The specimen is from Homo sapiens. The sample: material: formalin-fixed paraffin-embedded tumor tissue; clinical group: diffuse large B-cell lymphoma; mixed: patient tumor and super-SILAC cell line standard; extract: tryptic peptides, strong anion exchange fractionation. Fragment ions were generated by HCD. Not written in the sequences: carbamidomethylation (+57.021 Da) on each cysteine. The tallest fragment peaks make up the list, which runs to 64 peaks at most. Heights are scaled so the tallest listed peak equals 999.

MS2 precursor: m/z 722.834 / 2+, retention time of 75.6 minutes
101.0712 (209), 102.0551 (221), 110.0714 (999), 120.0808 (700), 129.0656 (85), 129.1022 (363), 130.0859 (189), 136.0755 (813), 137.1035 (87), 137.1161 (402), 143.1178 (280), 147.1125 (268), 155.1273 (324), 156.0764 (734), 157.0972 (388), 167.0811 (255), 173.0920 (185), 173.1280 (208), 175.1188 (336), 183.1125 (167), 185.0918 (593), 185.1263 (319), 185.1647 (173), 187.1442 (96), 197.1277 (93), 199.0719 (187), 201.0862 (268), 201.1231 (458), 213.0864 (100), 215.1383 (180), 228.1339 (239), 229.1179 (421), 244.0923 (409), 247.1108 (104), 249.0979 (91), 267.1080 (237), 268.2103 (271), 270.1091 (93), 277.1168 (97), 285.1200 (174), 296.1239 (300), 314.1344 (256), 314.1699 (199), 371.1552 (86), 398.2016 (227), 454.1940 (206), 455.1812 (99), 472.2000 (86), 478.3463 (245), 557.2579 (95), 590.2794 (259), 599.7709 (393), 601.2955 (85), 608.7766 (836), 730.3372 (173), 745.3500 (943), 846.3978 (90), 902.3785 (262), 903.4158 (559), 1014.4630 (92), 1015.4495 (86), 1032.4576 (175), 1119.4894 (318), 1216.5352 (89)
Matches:
* LDPSEGTPSYLEH (near certain, 99%)
Modifications: none
Elemental formula: C63H93N15O24
Theoretical neutral mass: 1443.6518 Da
Intensity explained: 56%
Cleavages seen: 9 of 12
Order not fixed by the main ion series: L1-D2, P8-Y10
Explained peaks: 102.0551 -> imm E, 110.0714 -> imm H, 136.0755 -> imm Y, 156.0764 -> y1, 157.0972 -> internal-PS-28, 167.0811 -> internal-PS-18, 185.0918 -> internal-PS, 201.1231 -> a2, 213.0864 -> internal-DP, 229.1179 -> b2, 267.1080 -> y2-18, 285.1200 -> y2, 296.1239 -> internal-PSE-18, 314.1344 -> internal-PSE, 371.1552 -> internal-PSEG, 398.2016 -> y3, 472.2000 -> internal-PSEGT, 590.2794 -> internal-PSYLE, 599.7709 -> y11-18^2, 608.7766 -> y11^2, 745.3500 -> y6, 846.3978 -> y7, 903.4158 -> y8, 1014.4630 -> y9-18, 1032.4576 -> y9, 1119.4894 -> y10, 1216.5352 -> y11